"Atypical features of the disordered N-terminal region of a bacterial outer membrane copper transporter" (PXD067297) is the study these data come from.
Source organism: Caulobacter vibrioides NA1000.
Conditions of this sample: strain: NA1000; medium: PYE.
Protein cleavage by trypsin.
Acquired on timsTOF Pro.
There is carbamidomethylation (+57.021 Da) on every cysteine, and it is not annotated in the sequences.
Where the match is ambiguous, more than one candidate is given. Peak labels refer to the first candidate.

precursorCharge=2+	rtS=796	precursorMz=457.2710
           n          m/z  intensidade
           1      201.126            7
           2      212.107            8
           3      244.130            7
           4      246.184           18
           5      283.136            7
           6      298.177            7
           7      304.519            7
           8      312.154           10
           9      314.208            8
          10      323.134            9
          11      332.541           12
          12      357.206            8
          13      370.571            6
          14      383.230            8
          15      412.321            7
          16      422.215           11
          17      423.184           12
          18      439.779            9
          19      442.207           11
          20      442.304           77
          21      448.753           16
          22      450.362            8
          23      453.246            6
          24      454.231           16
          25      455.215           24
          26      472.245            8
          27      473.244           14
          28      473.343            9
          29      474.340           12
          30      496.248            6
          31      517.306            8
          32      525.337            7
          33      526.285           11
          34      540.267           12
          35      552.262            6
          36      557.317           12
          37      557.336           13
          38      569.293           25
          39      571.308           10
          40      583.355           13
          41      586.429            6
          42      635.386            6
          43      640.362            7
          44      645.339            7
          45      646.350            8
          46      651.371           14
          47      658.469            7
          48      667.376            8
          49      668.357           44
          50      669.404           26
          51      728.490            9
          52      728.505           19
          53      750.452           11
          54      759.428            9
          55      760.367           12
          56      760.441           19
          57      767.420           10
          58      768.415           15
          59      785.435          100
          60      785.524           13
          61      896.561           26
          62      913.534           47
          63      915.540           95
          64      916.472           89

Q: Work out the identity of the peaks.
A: 246.184 y2 +VK, 442.304 y4 +PV, 557.336 y5 +D, 785.435 y7 +DI, 244.130 b2 +KD, 472.245 b4 +ID, 569.293 b5 +P, 668.357 b6 +V, 767.420 b7 +V, 768.415 y7-NH3, 454.231 b4-H2O, 455.215 b4-NH3, 552.262 b5-NH3, 448.753 p-NH3++, 913.534 p, 312.154 int. DPV

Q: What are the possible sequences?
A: KDIDPVVK
Reliability: 0.99
Other contenders: none found